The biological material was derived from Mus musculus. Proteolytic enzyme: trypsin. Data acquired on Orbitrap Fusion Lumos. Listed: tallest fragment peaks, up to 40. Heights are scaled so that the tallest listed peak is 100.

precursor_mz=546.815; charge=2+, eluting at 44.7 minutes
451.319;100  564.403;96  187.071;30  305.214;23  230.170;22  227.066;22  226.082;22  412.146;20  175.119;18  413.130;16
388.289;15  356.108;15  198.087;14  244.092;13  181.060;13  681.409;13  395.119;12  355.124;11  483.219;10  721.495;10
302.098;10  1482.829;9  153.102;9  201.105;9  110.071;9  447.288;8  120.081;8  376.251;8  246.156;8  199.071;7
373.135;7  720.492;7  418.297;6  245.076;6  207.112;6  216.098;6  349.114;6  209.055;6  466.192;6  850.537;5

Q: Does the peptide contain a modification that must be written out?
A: Yes, as follows: a TMTpro tag on K7.

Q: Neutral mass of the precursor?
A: M = (m/z − 1.00728) × 2 = 1091.615 Da.

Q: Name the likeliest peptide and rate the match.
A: QDEGVLK(tmtpro)
P(correct): 0.98
Other candidates: none

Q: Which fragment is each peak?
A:
451.32: y1
564.40: y2
187.07: int(EG)
305.21: cleaved tag
227.07: b2-NH3
226.08: b2-H2O
412.15: b4-H2O
413.13: b4-NH3
356.11: b3-NH3
244.09: b2
355.12: b3-H2O
302.10: int(DEG)
373.14: b3
720.49: y4
245.08: int(DE)
216.10: a2

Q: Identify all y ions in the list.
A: y1, y2 and y4.